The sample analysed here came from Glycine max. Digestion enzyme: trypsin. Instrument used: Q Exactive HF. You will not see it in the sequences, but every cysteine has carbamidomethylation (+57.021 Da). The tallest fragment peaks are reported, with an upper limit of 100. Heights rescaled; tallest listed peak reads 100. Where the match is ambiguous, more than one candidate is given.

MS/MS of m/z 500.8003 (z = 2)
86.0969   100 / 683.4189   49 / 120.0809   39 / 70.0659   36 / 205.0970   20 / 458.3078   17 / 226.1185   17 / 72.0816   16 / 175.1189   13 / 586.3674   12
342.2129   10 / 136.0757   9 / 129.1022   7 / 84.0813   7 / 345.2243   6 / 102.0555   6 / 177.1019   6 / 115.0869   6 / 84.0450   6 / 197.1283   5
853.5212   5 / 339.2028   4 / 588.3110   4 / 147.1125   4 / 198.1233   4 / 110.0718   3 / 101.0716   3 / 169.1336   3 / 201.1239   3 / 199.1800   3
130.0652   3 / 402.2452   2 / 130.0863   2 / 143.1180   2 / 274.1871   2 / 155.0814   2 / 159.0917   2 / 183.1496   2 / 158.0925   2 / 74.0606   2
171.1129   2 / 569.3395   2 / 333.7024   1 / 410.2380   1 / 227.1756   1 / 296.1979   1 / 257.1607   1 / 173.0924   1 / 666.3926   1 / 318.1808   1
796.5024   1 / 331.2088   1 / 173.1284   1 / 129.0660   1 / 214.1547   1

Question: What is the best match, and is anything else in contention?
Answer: {"FGLPQIAVR": 0.99}

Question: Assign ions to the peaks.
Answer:
70.0659 → imm P
72.0816 → imm V
84.0450 → imm Q-17
86.0969 → imm L/I
101.0716 → imm Q
120.0809 → imm F
143.1180 → GL-28 internal
158.0925 → y1-17
171.1129 → GL internal
175.1189 → y1
177.1019 → a2
198.1233 → PQ-28 internal
205.0970 → b2
226.1185 → PQ internal
257.1607 → y2-17
274.1871 → y2
318.1808 → b3
333.7024 → y6-17(2+)
339.2028 → LPQ internal
342.2129 → y6(2+)
345.2243 → y3
410.2380 → PQIA internal
458.3078 → y4
569.3395 → y5-17
586.3674 → y5
666.3926 → y6-17
683.4189 → y6
796.5024 → y7
853.5212 → y8

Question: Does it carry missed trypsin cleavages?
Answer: None.

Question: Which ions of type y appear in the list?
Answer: y1, y2, y3, y4, y5, y6, y7 and y8.